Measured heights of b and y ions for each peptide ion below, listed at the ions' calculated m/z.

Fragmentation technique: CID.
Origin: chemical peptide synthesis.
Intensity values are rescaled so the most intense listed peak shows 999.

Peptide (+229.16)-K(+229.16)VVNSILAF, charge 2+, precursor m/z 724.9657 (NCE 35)
450.308	70	b4(2+)
493.824	360	b5(2+)
550.324	519	y5
587.428	20	b1
606.908	999	b7(2+)
642.426	879	b8(2+)
686.497	10	b2
785.565	30	b3
899.608	20	b4
986.640	20	b5
1099.724	60	b6
1212.808	10	b7

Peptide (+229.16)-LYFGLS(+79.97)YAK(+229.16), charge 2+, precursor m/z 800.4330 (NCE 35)
343.254	559	b1
376.276	500	y1
445.733	20	y5(2+)
447.313	230	y2
474.244	40	y6(2+)
506.318	619	b2
547.778	10	y7(2+)
610.376	999	y3
629.310	30	y8(2+)
653.386	539	b3
710.407	340	b4
777.375	280	y4
823.492	370	b5
890.459	30	y5
947.480	200	y6
1094.548	220	y7
1224.590	150	b8
1257.612	170	y8

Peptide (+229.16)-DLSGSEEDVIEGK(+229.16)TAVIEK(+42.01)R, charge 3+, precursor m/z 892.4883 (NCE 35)
343.713	20	y5(2+)
345.224	440	y2
458.281	100	b2
474.267	70	y3
545.313	90	b3
587.351	110	y4
602.335	100	b4
608.385	50	y8(2+)
636.896	519	y9(2+)
686.420	130	y5
689.367	80	b5
701.417	220	y10(2+)
757.457	200	y6
807.493	999	y12(2+)
818.409	150	b6
858.504	150	y7
865.006	100	y13(2+)
909.480	150	b13(2+)
929.528	220	y14(2+)
947.452	90	b7
960.004	70	b14(2+)
994.049	20	y15(2+)
995.523	310	b15(2+)
1037.565	60	y16(2+)
1045.057	180	b16(2+)
1062.479	549	b8
1066.076	150	y17(2+)
1101.599	310	b17(2+)
1109.592	260	y18(2+)
1161.547	150	b9
1166.134	839	y19(2+)
1215.762	30	y8
1251.173	170	b19(2+)
1272.784	100	y9
1274.631	120	b10
1401.826	60	y10
1403.674	140	b11
1460.695	30	b12
1514.910	20	y11

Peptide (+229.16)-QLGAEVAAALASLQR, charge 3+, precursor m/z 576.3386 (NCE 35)
175.119	98	y1
303.178	341	y2
415.248	49	y8(2+)
416.262	366	y3
450.767	195	y9(2+)
503.294	999	y4
528.334	49	b3
564.822	195	y11(2+)
599.371	24	b4
600.341	49	y12(2+)
687.415	244	y6
728.414	98	b5
758.452	195	y7
827.482	73	b6
829.489	73	y8
898.520	24	b7
900.526	24	y9
969.557	24	b8
1040.594	49	b9

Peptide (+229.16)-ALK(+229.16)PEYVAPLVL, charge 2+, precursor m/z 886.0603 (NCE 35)
441.307	60	y4
512.344	20	y5
580.858	90	b6(2+)
630.392	300	b7(2+)
665.910	839	b8(2+)
714.437	150	b9(2+)
771.549	999	b3
820.513	979	b11(2+)
997.645	20	b5
1000.571	20	y9
1160.708	30	b6
1259.776	100	b7
1330.813	300	b8

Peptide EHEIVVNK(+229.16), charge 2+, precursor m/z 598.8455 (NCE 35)
267.109	100	b2
344.731	20	y4(2+)
354.190	15	b6(2+)
376.276	170	y1
396.151	210	b3
401.273	10	y5(2+)
411.211	15	b7(2+)
465.795	25	y6(2+)
490.319	470	y2
509.235	195	b4
534.324	115	y7(2+)
589.387	999	y3
608.304	150	b5
688.456	500	y4
707.372	230	b6
801.540	180	y5
821.415	50	b7
930.582	185	y6

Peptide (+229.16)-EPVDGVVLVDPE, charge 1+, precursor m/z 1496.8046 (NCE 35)
555.334	10	b3
670.361	260	b4
727.382	20	b5
826.451	70	b6
925.519	110	b7
1038.603	160	b8
1137.672	310	b9
1138.599	20	y11
1252.699	999	b10
1349.751	20	b11

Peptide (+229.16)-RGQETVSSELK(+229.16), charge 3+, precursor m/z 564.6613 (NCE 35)
245.184	10	y2(2+)
286.179	60	b3(2+)
350.701	320	b4(2+)
353.221	10	y4(2+)
376.276	709	y1
386.271	30	b1
396.737	40	y5(2+)
401.224	270	b5(2+)
443.293	40	b2
446.271	20	y6(2+)
450.759	490	b6(2+)
489.360	759	y2
494.275	360	b7(2+)
496.795	40	y7(2+)
537.791	430	b8(2+)
571.351	40	b3
602.312	999	b9(2+)
618.402	330	y3
625.346	10	y9(2+)
653.856	20	y10(2+)
658.854	440	b10(2+)
700.394	80	b4
705.434	360	y4
792.466	490	y5
801.442	50	b5
891.535	90	y6
900.510	110	b6
987.542	40	b7
992.583	80	y7
1074.574	10	b8
1203.617	30	b9

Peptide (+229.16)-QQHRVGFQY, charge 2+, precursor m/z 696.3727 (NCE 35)
310.140	40	y2
358.229	190	b1
385.203	10	y6(2+)
390.227	150	b4(2+)
439.762	40	b5(2+)
453.733	30	y7(2+)
457.208	10	y3
468.272	80	b6(2+)
486.287	170	b2
514.230	50	y4
517.762	20	y8(2+)
541.806	260	b7(2+)
605.836	999	b8(2+)
613.298	40	y5
623.346	140	b3
769.399	120	y6
779.447	90	b4
878.516	20	b5
906.458	190	y7
935.537	20	b6
1034.517	170	y8
1082.606	40	b7

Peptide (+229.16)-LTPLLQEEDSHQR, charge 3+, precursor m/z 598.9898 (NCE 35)
175.119	40	y1
220.622	30	y3(2+)
264.138	80	y4(2+)
303.178	120	y2
321.651	50	y5(2+)
343.254	40	b1
386.173	60	y6(2+)
440.236	120	y3
444.302	210	b2
450.694	70	y7(2+)
514.723	130	y8(2+)
527.268	260	y4
541.355	90	b3
571.265	410	y9(2+)
627.807	40	y10(2+)
642.295	290	y5
654.439	999	b4
676.334	60	y11(2+)
726.857	50	y12(2+)
746.896	220	b11(2+)
767.523	609	b5
771.338	330	y6
810.925	300	b12(2+)
895.581	150	b6
900.381	350	y7
1024.624	50	b7
1028.439	120	y8
1141.523	20	y9
1153.667	20	b8
1268.694	30	b9

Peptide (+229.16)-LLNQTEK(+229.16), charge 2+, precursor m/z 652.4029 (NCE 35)
343.254	696	b1
367.716	18	y4(2+)
376.276	660	y1
456.338	500	b2
505.318	285	y2
570.381	357	b3
606.366	482	y3
698.440	303	b4
734.425	143	y4
799.488	196	b5
848.468	803	y5
928.530	606	b6
961.552	999	y6

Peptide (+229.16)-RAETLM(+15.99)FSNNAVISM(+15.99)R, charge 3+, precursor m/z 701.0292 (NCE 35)
474.263	333	b6(2+)
522.270	333	y4
591.313	333	b8(2+)
621.339	666	y5
648.334	666	b9(2+)
692.376	333	y6
740.874	666	b11(2+)
758.368	333	y13(2+)
790.409	999	b12(2+)
846.951	333	b13(2+)

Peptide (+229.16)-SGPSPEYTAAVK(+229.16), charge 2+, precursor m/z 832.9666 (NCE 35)
317.202	190	b1
374.224	170	b2
376.276	869	y1
471.276	30	b3
475.344	519	y2
505.790	50	y7(2+)
546.381	430	y3
554.316	40	y8(2+)
558.308	649	b4
617.418	500	y4
646.358	30	y10(2+)
674.869	110	y11(2+)
718.466	539	y5
784.404	729	b6
881.529	629	y6
947.467	370	b7
1010.572	90	y7
1048.515	340	b8
1107.625	999	y8
1119.552	420	b9
1190.589	669	b10
1194.657	120	y9
1289.657	739	b11
1291.710	430	y10
1348.731	400	y11

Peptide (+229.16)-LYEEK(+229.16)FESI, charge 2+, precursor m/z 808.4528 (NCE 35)
343.254	110	b1
506.318	70	b2
561.334	130	b5(2+)
634.868	180	b6(2+)
635.360	240	b3
637.329	10	y8(2+)
699.389	999	b7(2+)
742.906	370	b8(2+)
764.403	130	b4
852.503	110	y5
981.545	120	y6
1110.588	100	y7
1121.661	10	b5
1273.651	200	y8